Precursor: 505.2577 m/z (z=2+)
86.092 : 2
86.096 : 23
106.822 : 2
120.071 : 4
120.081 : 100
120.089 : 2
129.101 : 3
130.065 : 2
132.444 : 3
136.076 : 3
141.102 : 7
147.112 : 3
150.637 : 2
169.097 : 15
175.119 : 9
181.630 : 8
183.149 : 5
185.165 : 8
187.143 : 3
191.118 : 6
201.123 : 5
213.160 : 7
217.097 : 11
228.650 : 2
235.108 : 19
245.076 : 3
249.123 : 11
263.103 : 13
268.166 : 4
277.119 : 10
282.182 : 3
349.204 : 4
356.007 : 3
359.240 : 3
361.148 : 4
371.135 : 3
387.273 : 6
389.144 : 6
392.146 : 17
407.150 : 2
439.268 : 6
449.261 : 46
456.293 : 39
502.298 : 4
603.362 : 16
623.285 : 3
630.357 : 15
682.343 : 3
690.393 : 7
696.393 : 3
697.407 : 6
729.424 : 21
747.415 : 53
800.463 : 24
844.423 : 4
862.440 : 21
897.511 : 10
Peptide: FDGSFPALR
Est. probability: 99%
Mods: none
Molecular formula: C47H68N12O13
Calculated mass: 1008.5029 Da
Mass error: -2.0 ppm
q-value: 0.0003
Residues whose order the peaks leave open: A7-L8
Fragment ions:
86.092 : 2 <?>
86.096 : 23 <immonium L/I>
106.822 : 2 <?>
120.071 : 4 <?>
120.081 : 100 <immonium F>
120.089 : 2 <?>
129.101 : 3 <?>
130.065 : 2 <?>
132.444 : 3 <?>
136.076 : 3 <?>
141.102 : 7 <int. PA-CO>
147.112 : 3 <?>
150.637 : 2 <?>
169.097 : 15 <int. PA>
175.119 : 9 <y(1)+>
181.630 : 8 <?>
183.149 : 5 <?>
185.165 : 8 <?>
187.143 : 3 <?>
191.118 : 6 <?>
201.123 : 5 <?>
213.160 : 7 <?>
217.097 : 11 <?>
228.650 : 2 <y(4)++>
235.108 : 19 <a(2)+>
245.076 : 3 <?>
249.123 : 11 <?>
263.103 : 13 <b(2)+>
268.166 : 4 <?>
277.119 : 10 <?>
282.182 : 3 <?>
349.204 : 4 <?>
356.007 : 3 <?>
359.240 : 3 <y(3)+>
361.148 : 4 <?>
371.135 : 3 <?>
387.273 : 6 <?>
389.144 : 6 <b(4)-H2O+>
392.146 : 17 <?>
407.150 : 2 <?>
439.268 : 6 <y(4)-NH3+>
449.261 : 46 <?>
456.293 : 39 <y(4)+>
502.298 : 4 <?>
603.362 : 16 <y(5)+>
623.285 : 3 <?>
630.357 : 15 <?>
682.343 : 3 <?>
690.393 : 7 <y(6)+>
696.393 : 3 <?>
697.407 : 6 <?>
729.424 : 21 <?>
747.415 : 53 <y(7)+>
800.463 : 24 <?>
844.423 : 4 <?>
862.440 : 21 <y(8)+>
897.511 : 10 <?>
Looks chimeric with: IPAVQDLVR, 2+, precursor 505.80. Ions: b(3)+ 282.18, y(3)+ 387.27, y(4)+ 502.30, y(5)+ 630.36, y(6)+ 729.42, y(7)+ 800.46, y(8)+ 897.51

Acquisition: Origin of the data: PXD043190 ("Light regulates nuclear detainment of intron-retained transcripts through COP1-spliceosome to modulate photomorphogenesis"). The sample was taken from Arabidopsis thaliana. The sample: genotype: DCS2 overexpression (YFP tag); treatment: immunoprecipitation bait DCS2 (YFP tag). For digestion, trypsin was used. Fragment spectra were generated by HCD and measured on Orbitrap Fusion.